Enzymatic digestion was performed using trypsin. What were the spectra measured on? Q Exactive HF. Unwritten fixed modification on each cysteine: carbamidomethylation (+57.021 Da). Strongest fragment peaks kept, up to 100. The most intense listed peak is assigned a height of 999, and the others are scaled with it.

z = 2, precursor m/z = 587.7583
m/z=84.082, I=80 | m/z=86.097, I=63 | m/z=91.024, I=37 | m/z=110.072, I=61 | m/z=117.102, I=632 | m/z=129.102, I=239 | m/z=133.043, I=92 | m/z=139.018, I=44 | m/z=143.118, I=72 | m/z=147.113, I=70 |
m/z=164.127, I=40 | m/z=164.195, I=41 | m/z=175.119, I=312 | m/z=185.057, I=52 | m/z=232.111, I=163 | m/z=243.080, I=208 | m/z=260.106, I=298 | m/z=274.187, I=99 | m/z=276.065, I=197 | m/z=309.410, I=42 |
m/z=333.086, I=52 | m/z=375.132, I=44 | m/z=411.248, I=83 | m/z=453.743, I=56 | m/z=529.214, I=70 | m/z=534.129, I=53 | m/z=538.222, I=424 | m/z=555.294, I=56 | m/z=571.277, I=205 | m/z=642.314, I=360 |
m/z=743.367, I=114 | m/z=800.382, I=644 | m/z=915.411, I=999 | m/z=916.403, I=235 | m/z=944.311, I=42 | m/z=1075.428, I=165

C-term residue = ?
It is arginine (R).

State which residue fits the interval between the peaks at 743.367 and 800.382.
They sit 57.015 apart, and that matches glycine (G) (residue mass 57.021).

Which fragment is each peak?
y1 175.119, y2 274.187, y3 411.248, y4 571.277, y5 642.314, y6 743.367, y7 800.382, y8 915.411, y9 2+ 538.222, b2 260.106, b3 375.132, y9-H2O 2+ 529.214, a2 232.111, int CD 276.065, int CDG 333.086, H immonium 110.072, C(cam) immonium 133.043

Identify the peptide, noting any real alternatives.
VCDGTACHVR [99%]

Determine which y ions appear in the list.
y1, y2, y3, y4, y5, y6, y7, y8 and y9.